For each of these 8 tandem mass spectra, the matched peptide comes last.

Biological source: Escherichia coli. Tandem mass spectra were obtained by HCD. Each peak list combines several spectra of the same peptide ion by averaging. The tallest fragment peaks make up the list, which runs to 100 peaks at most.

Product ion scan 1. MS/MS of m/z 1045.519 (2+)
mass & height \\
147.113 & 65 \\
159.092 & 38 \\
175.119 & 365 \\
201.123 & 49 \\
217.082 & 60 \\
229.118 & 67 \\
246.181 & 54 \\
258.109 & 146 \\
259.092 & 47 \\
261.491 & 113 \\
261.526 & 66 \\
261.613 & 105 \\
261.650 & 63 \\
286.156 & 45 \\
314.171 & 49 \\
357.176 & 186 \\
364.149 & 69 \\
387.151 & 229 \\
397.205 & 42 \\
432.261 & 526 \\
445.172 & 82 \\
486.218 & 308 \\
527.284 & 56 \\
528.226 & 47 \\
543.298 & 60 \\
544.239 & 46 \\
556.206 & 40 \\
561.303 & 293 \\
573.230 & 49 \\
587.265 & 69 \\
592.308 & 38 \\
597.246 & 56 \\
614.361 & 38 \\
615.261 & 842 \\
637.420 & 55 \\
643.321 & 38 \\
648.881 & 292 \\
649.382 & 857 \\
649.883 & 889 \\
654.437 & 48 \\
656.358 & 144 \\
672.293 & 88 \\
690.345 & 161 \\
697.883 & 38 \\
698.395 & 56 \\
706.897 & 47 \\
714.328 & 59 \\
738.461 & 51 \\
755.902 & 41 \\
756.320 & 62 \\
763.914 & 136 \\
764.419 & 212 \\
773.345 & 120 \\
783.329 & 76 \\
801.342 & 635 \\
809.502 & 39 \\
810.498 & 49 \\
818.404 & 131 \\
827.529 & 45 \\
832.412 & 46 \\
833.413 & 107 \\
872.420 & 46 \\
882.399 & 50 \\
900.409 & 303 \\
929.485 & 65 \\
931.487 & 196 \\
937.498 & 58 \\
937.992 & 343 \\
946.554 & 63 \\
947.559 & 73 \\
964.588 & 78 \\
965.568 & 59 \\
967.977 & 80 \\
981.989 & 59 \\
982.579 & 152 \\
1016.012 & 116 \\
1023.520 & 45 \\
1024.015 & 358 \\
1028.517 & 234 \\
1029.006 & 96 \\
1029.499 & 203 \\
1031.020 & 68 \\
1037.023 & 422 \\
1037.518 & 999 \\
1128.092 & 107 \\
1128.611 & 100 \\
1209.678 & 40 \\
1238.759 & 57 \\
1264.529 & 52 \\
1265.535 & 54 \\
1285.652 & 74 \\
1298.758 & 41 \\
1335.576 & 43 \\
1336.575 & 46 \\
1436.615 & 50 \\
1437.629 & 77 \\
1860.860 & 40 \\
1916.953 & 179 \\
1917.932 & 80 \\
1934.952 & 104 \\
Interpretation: SEFAEN(deam)DAYVHATPLIRR (very likely)
Peak labels: p-NH3++ isotope at 1037.518, p-NH3++ at 1037.023, y1 at 175.119, y11++ at 648.881, y13++ isotope at 764.419, y13++ at 763.914, b13 isotope at 1437.629, y8-NH3 isotope at 947.559, b3 at 364.149, y8-NH3 at 946.554, b2 at 217.082, y16++ at 937.498, y12-NH3++ isotope at 698.395, y5-NH3 at 637.420, b11 isotope at 1265.535, b11 at 1264.529, y6-NH3 at 738.461, b13 at 1436.615, y5 at 654.437, b12 isotope at 1336.575, b12 at 1335.576, y7-NH3 at 809.502, y12-NH3++ at 697.883

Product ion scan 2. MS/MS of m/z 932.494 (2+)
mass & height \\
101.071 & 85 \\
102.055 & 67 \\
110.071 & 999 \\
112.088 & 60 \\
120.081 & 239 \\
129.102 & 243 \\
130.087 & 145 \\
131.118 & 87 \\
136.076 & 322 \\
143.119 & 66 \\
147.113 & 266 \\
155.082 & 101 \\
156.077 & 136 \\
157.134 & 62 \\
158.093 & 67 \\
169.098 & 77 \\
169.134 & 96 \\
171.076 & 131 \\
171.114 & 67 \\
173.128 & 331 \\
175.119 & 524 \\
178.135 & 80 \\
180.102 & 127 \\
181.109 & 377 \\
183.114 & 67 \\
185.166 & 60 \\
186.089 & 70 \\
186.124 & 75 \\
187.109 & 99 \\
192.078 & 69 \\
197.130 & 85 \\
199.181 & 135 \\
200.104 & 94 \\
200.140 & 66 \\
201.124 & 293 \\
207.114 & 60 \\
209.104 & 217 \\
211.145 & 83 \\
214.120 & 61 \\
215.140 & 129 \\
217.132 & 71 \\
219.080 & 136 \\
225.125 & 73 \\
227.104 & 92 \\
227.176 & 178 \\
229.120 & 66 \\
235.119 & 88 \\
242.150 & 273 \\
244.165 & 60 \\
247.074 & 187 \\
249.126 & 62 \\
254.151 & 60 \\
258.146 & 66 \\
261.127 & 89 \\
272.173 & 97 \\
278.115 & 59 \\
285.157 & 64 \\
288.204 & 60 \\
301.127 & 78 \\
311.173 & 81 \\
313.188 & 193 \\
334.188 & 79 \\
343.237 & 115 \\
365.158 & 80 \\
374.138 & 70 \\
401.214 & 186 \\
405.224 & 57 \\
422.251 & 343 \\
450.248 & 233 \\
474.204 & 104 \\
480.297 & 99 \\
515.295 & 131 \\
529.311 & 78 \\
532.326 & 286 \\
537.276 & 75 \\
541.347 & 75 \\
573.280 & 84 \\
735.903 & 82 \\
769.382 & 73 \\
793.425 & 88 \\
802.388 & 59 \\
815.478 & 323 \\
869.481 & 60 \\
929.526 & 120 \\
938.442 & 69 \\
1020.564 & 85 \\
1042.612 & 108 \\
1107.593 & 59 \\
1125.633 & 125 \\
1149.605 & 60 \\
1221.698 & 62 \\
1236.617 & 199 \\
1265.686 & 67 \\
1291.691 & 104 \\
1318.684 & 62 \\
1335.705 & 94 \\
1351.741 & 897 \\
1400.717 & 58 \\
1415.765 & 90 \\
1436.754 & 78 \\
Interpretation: SILNTVSENLTYKPER (near certain)
Peak labels: y1 at 175.119, a2 at 173.128, Y immonium at 136.076, b2 at 201.124, y10 at 1236.617, y3 at 401.214, b12 at 1335.705, y6 at 793.425, y8 at 1020.564, y12 at 1436.754, b5 at 529.311, b2-H2O at 183.114, y1-NH3 at 158.093, E immonium at 102.055, b12-NH3 at 1318.684, y9 at 1149.605, R-NH3 immonium at 112.088

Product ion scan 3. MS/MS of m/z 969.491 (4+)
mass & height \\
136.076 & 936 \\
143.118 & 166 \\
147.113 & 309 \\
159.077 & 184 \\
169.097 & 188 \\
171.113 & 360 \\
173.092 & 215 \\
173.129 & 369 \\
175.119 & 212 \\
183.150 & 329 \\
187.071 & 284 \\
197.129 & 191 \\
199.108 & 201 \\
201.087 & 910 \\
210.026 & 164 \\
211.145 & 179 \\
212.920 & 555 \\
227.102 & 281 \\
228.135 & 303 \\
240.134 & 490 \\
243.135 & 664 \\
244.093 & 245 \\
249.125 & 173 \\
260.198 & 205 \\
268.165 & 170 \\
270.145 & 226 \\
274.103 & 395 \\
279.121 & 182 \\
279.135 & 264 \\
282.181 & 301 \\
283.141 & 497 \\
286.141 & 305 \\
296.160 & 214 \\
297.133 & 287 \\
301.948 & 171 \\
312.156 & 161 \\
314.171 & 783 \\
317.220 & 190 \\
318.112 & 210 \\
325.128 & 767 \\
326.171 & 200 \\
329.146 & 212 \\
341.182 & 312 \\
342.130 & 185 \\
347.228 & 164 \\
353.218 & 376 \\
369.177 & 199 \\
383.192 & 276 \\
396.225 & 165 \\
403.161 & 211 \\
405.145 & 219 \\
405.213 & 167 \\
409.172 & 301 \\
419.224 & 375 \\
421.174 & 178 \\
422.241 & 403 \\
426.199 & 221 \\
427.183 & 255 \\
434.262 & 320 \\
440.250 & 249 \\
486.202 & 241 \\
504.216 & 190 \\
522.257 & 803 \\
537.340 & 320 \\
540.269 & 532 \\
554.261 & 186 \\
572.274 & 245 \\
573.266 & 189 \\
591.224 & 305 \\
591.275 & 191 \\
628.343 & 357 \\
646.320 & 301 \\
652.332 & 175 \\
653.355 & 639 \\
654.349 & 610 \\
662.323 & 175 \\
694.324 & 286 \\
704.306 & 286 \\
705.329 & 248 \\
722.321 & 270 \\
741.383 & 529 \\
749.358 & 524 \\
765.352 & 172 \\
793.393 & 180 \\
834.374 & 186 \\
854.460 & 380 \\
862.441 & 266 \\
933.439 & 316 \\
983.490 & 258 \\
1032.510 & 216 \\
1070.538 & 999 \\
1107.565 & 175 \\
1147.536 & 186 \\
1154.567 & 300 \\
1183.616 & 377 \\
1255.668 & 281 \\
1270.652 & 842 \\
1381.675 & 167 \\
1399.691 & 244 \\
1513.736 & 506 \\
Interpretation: SGAFIC(cam)VN(deam)TLWAN(deam)RLTKEAILN(deam)ESISELSGYSSLK (very likely)
Peak labels: y10 at 1070.538, Y immonium at 136.076, y12 at 1270.652, int EAI at 314.171, y6 at 654.349, y7 at 741.383, y14-NH3++ at 749.358, y8 at 854.460, y11 at 1183.616, y8-NH3++ at 419.224, y4 at 434.262, y1 at 147.113, y16-NH3++ at 862.441, y9 at 983.490, y13 at 1399.691, b18++ at 1032.510, int EAI-H2O at 296.160, y2 at 260.198, y13-H2O at 1381.675, y3 at 347.228

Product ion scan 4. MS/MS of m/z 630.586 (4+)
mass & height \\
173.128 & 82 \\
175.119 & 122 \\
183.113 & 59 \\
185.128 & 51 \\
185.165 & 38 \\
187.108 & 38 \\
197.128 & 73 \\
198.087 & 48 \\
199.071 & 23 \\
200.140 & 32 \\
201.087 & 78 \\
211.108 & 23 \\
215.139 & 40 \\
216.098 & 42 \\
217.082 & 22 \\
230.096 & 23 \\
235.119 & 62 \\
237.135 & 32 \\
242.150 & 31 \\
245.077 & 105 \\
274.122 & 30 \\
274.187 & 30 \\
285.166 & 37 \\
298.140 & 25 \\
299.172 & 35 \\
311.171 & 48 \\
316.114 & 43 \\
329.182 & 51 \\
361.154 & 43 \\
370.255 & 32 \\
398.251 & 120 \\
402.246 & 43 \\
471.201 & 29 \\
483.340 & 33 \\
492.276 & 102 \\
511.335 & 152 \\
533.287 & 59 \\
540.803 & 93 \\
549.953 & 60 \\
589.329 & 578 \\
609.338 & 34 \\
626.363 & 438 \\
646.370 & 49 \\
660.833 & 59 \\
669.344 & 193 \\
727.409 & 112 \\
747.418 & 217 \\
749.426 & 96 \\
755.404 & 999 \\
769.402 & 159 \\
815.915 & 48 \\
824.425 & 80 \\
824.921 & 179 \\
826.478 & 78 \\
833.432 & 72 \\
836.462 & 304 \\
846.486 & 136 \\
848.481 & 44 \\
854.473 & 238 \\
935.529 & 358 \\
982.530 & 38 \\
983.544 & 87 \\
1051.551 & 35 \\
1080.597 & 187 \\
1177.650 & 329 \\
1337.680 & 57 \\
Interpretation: RQLLDEVQSIC(cam)PPHVTIMQVR (near certain)
Peak labels: b6 at 755.404, y10++ at 589.329, b5 at 626.363, y10 at 1177.650, b7-H2O at 836.462, b7 at 854.473, y6 at 747.418, y11++ at 669.344, y9 at 1080.597, y14-NH3++ at 824.921, y13++ at 769.402, b4 at 511.335, y7 at 846.486, y1 at 175.119, b3 at 398.251, a6 at 727.409, int DE at 245.077, y8++ at 492.276, y9++ at 540.803, y8 at 983.544, y14-H2O++ at 824.425, a7 at 826.478, int TI-H2O at 197.128, y14++ at 833.432, int PH at 235.119, y4 at 533.287, y11-NH3++ at 660.833, y11 at 1337.680, int QSI at 329.182, y5 at 646.370, int QSI-H2O at 311.171, int QS-H2O at 198.087, int SIC(cam) at 361.154, y3 at 402.246, int QS at 216.098, int TI at 215.139, b8 at 982.530, b2 at 285.166, b9-H2O at 1051.551, b5-NH3 at 609.338, a4 at 483.340, int HV at 237.135, a3 at 370.255, int QL at 242.150, y2 at 274.187, int IC(cam) at 274.122, int DE-CO at 217.082

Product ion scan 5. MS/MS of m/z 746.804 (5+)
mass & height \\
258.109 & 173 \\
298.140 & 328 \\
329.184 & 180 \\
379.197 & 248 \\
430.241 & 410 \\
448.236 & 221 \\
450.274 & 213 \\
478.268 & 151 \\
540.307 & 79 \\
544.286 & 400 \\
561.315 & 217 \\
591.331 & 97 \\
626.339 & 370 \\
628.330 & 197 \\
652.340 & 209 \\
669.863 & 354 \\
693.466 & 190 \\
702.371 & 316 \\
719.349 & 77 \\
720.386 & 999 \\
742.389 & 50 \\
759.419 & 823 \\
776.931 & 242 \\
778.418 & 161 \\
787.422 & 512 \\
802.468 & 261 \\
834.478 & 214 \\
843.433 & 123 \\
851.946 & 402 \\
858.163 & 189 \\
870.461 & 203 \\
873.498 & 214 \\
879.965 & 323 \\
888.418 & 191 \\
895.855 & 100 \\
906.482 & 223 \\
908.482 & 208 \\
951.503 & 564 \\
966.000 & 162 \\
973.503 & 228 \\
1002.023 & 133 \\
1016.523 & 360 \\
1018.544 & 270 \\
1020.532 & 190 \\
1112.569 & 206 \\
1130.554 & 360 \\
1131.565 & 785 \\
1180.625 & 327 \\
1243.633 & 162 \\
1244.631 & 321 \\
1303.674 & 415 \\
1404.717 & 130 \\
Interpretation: SLQEAVMEEIIKPILPAEWLTSATKFFINPTGR (very likely)
Peak labels: y13++ at 720.386, y8 at 951.503, y7-NH3 at 787.422, y4 at 430.241, y5 at 544.286, y11++ at 626.339, b10 at 1130.554, y12++ at 669.863, int PAE at 298.140, y18++ at 1018.544, y14++ at 776.931, b6 at 628.330, b8 at 888.418, b3 at 329.184, int QE at 258.109, b11 at 1243.633, y9++ at 540.307

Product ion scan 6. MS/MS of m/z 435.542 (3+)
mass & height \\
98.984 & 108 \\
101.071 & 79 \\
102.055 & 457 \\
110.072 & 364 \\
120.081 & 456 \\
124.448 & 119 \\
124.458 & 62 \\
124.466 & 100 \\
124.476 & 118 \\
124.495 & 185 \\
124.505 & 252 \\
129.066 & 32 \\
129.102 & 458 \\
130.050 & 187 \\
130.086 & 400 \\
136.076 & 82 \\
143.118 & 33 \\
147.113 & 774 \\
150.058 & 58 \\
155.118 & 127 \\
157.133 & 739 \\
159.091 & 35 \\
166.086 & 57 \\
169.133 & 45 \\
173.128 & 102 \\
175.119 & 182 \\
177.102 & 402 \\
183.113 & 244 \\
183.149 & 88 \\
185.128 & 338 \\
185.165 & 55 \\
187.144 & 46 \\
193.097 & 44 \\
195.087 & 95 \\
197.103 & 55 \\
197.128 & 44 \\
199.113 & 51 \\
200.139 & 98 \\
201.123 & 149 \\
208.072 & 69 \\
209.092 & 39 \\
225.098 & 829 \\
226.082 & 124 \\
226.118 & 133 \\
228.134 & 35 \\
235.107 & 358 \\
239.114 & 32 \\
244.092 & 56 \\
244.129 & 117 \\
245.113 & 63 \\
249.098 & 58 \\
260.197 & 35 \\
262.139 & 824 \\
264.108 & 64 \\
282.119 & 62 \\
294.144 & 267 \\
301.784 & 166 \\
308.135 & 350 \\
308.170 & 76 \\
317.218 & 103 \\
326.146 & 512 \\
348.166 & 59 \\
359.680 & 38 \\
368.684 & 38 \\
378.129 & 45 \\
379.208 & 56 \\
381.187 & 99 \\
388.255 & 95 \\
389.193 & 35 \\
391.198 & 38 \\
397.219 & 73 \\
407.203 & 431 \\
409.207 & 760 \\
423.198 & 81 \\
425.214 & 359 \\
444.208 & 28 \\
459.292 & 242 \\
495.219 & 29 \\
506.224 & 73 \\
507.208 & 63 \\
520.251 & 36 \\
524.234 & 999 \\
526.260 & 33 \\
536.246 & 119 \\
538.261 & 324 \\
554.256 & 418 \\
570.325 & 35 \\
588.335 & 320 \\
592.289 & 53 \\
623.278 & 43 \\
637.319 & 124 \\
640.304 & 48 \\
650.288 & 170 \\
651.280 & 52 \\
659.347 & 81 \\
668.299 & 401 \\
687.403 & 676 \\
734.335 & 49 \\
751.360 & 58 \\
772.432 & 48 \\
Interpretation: SHTVENIDFDK (near certain)
Peak labels: y4 at 524.234, b2 at 225.098, y2 at 262.139, y1 at 147.113, y3 at 409.207, b3 at 326.146, y1-H2O at 129.102, E immonium at 102.055, F immonium at 120.081, b4-H2O at 407.203, b5 at 554.256, b6 at 668.299, y1-NH3 at 130.086, H immonium at 110.072, b4 at 425.214, b3-H2O at 308.135, int TV-H2O at 183.113, b6-H2O at 650.288, int TV at 201.123, int EN-H2O at 226.082, y5 at 637.319, b5-H2O at 536.246, y2-H2O at 244.129, int TV-CO at 173.128, int NI-CO at 200.139, y4-H2O at 506.224, a4 at 397.219, y4-NH3 at 507.208, y2-NH3 at 245.113, y6 at 751.360, int EN at 244.092, a2 at 197.103, y6-NH3 at 734.335, a6 at 640.304, int DFD at 378.129, b7++ at 391.198, int NI at 228.134, a5 at 526.260, int HT at 239.114, int TVEN at 444.208

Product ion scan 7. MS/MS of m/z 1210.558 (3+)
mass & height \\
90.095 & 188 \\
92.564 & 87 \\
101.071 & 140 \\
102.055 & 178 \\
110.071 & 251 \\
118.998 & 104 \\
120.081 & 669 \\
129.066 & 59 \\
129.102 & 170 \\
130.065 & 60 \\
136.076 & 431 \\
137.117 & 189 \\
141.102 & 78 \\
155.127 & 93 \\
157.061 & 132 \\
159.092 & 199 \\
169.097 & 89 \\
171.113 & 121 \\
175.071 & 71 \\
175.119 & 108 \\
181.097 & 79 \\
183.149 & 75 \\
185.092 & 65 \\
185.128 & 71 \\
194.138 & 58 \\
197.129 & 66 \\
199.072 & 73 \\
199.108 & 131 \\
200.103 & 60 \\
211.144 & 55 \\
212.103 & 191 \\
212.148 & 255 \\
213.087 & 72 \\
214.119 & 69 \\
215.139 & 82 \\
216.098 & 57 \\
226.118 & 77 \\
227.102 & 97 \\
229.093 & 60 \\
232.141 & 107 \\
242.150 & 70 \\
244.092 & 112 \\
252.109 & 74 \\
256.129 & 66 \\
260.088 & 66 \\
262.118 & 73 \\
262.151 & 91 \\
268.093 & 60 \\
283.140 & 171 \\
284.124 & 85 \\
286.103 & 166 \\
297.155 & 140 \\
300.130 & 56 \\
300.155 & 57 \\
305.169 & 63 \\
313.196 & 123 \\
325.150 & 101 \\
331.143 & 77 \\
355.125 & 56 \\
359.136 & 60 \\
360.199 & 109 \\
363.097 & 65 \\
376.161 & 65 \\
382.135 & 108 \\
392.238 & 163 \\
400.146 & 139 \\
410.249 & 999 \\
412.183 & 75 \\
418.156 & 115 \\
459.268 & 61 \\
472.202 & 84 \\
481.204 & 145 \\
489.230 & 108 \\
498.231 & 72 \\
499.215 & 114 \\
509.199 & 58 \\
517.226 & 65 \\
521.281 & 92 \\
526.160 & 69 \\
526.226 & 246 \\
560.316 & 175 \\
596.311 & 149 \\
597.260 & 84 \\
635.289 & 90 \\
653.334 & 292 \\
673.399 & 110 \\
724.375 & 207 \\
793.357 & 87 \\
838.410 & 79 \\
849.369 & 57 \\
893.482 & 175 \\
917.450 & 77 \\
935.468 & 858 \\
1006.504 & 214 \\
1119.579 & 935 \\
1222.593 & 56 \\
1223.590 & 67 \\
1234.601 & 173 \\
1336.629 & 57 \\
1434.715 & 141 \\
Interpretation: SPQHNASAFDANGFYCSGDLISIDPEGYITVQGR (very likely)
Peak labels: y10 at 1119.579, F immonium at 120.081, Y immonium at 136.076, H immonium at 110.071, E immonium at 102.055, y5 at 560.316, y8 at 893.482, y11 at 1234.601, y13 at 1434.715, Q immonium at 101.071, y6 at 673.399, y3 at 360.199, y1 at 175.119, y2 at 232.141, b6 at 635.289, b8 at 793.357, int PEG at 284.124, int SGD at 260.088, b2 at 185.092, int CSGD at 363.097, y4 at 459.268, y25-H2O++ at 1336.629

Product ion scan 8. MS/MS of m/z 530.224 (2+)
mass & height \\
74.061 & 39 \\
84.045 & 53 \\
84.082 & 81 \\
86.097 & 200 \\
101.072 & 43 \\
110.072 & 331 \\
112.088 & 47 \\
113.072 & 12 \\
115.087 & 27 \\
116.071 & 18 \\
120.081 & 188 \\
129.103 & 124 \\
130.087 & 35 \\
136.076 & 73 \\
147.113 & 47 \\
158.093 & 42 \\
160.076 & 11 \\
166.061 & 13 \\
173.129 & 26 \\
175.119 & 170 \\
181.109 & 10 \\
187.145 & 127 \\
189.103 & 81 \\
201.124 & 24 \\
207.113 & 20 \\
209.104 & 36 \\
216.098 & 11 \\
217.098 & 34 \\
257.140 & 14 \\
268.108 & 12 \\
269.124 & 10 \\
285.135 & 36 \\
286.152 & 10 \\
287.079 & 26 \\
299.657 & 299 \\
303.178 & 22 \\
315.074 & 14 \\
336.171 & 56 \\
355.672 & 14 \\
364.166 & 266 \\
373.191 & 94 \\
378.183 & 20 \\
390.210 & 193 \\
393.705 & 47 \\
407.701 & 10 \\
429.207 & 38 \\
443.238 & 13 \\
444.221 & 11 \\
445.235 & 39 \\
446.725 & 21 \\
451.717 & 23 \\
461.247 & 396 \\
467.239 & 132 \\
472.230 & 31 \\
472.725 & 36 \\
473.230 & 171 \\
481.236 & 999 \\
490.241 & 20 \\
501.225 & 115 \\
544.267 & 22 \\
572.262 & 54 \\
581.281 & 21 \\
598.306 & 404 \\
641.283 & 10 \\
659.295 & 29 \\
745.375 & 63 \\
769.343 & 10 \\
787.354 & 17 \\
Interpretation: S(ph)FFHASQR (near certain)
Peak labels: p-H3PO4++ at 481.236, y5 at 598.306, y4 at 461.247, H immonium at 110.072, y5++ at 299.657, b3-H3PO4 at 364.166, y3 at 390.210, F immonium at 120.081, y1 at 175.119, b4-H3PO4 at 501.225, y6++ at 373.191, y6 at 745.375, b5-H3PO4 at 572.262, Q-NH3 immonium at 84.045, R-NH3 immonium at 112.088, Q immonium at 101.072, y1-NH3 at 158.093, int FH at 285.135, int HA at 209.104, b2-H3PO4 at 217.098, b6-H3PO4 at 659.295, a2 at 287.079, y2 at 303.178, y5-NH3 at 581.281, y7++ at 446.725, b7-H3PO4 at 787.354, b2 at 315.074, int FH-CO at 257.140, y4-H2O at 443.238, int SQ at 216.098, y4-NH3 at 444.221, int HA-CO at 181.109, y2-NH3 at 286.152